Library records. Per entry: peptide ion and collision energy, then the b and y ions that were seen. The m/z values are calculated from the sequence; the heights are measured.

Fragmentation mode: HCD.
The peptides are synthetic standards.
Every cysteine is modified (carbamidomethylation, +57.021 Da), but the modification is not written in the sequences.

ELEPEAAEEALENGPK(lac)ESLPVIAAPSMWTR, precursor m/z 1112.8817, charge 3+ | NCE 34
(175.12, 13) (y_1)
(243.13, 6) (b_2)
(389.19, 3) (y_6++)
(598.27, 5) (b_5)
(740.35, 4) (b_7)
(777.37, 40) (y_6)
(848.41, 19) (y_7)
(869.39, 7) (b_8)
(919.45, 28) (y_8)
(1032.53, 21) (y_9)
(1069.47, 4) (b_10)
(1131.60, 7) (y_10)
(1228.65, 100) (y_11)
(1311.60, 4) (b_12)
(1428.77, 7) (y_13)

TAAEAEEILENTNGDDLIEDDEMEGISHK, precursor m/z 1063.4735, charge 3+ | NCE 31
(147.11, 16) (y_1)
(173.09, 100) (b_2)
(244.13, 60) (b_3)
(284.17, 14) (y_2)
(371.20, 17) (y_3)
(373.17, 23) (b_4)
(444.21, 19) (b_5)
(465.72, 5) (y_8++)
(484.29, 10) (y_4)
(523.23, 3) (y_9++)
(541.31, 25) (y_5)
(573.25, 16) (b_6)
(580.75, 7) (y_10++)
(670.35, 11) (y_6)
(701.81, 10) (y_12++)
(702.29, 49) (b_7)
(801.39, 7) (y_7)
(815.38, 34) (b_8)
(901.89, 1) (y_16++)
(928.46, 8) (b_9)
(930.43, 10) (y_8)
(958.91, 5) (y_17++)
(1009.44, 10) (y_18++)
(1045.46, 54) (y_9)
(1066.46, 20) (y_19++)
(1130.98, 18) (y_20++)
(1160.49, 22) (y_10)
(1187.52, 46) (y_21++)
(1244.06, 14) (y_22++)
(1272.60, 10) (b_12)
(1289.53, 48) (y_11)
(1308.58, 16) (y_23++)
(1373.11, 11) (y_24++)
(1402.62, 27) (y_12)
(1408.62, 1) (y_25++)
(1473.15, 5) (y_26++)
(1508.66, 3) (y_27++)
(1515.70, 20) (y_13)
(1558.69, 4) (b_15)
(1630.73, 9) (y_14)
(1745.75, 3) (y_15)

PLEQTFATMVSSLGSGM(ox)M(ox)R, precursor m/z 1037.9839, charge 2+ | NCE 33
(175.12, 59) (y_1)
(211.14, 77) (b_2)
(340.19, 100) (b_3)
(468.25, 43) (b_4)
(957.41, 33) (y_9)
(1056.48, 30) (y_10)
(1288.57, 69) (y_12)
(1506.67, 33) (y_14)
(1607.72, 38) (y_15)